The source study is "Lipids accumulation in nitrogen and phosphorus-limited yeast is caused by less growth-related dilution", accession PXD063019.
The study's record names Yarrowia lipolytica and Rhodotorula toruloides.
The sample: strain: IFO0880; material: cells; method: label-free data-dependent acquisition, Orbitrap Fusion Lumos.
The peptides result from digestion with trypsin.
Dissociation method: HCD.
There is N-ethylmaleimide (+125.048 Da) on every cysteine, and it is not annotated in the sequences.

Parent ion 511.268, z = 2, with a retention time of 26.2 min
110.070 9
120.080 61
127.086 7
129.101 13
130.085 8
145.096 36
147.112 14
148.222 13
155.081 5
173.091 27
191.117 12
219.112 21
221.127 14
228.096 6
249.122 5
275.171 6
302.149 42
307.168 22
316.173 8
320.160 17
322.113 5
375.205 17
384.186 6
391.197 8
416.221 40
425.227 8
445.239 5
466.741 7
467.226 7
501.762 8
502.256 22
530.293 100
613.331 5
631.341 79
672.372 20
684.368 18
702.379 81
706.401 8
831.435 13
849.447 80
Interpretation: ATFATPSAQK - 0.99
Theoretical neutral mass: 1020.5240 Da | Share of listed intensity explained: 81% | Backbone bonds with an ion: 6 of 9 | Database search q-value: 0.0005 | Measured neutral mass: 1020.521 Da
Identified fragments:
110.070 9 ?
120.080 61 imm(F)
127.086 7 ?
129.101 13 y1-H2O
130.085 8 y1-NH3
145.096 36 a2
147.112 14 y1
148.222 13 ?
155.081 5 b2-H2O
173.091 27 b2
191.117 12 internal FA-CO
219.112 21 internal FA
221.127 14 internal TF-CO
228.096 6 ?
249.122 5 internal TF
275.171 6 y2
302.149 42 b3-H2O
307.168 22 y6-H2O^2+
316.173 8 y6^2+
320.160 17 b3
322.113 5 ?
375.205 17 ?
384.186 6 internal PSAQ
391.197 8 b4
416.221 40 ?
425.227 8 y8^2+
445.239 5 ?
466.741 7 y9-H2O^2+
467.226 7 ?
501.762 8 ?
502.256 22 ?
530.293 100 y5
613.331 5 y6-H2O
631.341 79 y6
672.372 20 ?
684.368 18 y7-H2O
702.379 81 y7
706.401 8 ?
831.435 13 y8-H2O
849.447 80 y8